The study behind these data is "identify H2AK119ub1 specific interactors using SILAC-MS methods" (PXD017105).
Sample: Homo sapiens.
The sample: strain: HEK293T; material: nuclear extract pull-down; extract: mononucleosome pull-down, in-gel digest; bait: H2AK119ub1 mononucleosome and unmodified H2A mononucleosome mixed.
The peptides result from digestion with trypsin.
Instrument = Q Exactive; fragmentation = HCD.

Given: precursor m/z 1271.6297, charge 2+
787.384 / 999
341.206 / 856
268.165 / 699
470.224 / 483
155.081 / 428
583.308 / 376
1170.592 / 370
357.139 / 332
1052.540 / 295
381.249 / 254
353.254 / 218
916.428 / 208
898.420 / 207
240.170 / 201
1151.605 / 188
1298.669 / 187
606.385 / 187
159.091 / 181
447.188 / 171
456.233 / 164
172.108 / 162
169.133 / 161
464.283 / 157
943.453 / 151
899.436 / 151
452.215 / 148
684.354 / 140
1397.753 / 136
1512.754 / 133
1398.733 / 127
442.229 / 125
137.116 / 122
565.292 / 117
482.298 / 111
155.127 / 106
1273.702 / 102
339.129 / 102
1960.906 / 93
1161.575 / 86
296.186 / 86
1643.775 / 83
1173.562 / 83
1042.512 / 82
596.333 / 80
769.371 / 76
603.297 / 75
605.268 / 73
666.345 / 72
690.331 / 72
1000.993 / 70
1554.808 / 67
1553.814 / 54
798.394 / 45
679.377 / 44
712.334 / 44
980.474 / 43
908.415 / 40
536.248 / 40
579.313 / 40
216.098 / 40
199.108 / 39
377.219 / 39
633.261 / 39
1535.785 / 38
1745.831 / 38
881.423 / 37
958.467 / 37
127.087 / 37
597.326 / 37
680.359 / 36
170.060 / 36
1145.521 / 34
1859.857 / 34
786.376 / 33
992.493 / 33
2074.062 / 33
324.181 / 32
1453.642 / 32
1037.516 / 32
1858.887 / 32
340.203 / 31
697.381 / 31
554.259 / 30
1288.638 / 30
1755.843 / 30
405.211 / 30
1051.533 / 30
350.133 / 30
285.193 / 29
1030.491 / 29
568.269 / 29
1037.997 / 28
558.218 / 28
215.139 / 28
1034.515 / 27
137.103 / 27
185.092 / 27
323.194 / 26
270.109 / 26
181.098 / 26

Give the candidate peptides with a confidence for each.
SDPGLLTNTMDVFVK(+8.01)EPSFDWK(+8.01) [0.99]

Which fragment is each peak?
155.127 y1 +K(+8.01); 341.206 y2 +W; 456.233 y3 +D; 603.297 y4 +F; 690.331 y5 +S; 787.384 y6 +P; 916.428 y7 +E; 1052.540 y8 +K(+8.01); 1151.605 y9 +V; 1298.669 y10 +F; 1397.753 y11 +V; 1512.754 y12 +D; 1858.887 y15 +NTM; 980.474 y16²⁺ +T; 1170.592 y20²⁺; 357.139 b4; 470.224 b5 +L; 583.308 b6 +L; 684.354 b7 +T; 798.394 b8 +N; 899.436 b9 +T; 1030.491 b10 +M; 1145.521 b11 +D; 1755.843 b16; 137.116 y1-H2O; 323.194 y2-H2O; 324.181 y2-NH3; 769.371 y6-H2O; 898.420 y7-H2O; 1034.515 y8-H2O; 1161.575 y20-H2O²⁺; 339.129 b4-H2O; 452.215 b5-H2O; 565.292 b6-H2O; 666.345 b7-H2O; 881.423 b9-H2O; 442.229 a5; 127.087 internal PG-CO; 155.081 internal PG; 185.092 internal PS; 215.139 internal LT; 216.098 internal TN; 268.165 internal PGL; 270.109 internal DPG; 350.133 internal SFD; 381.249 internal PGLL; 447.188 internal TMDV; 482.298 internal PGLLT; 633.261 internal PSFDW; 159.091 Imm-W

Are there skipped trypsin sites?
Missed sites: 0.

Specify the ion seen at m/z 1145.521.
m/z 1145.521: b11, the first 11 residues (SDPGLLTNTMD), charge 1+.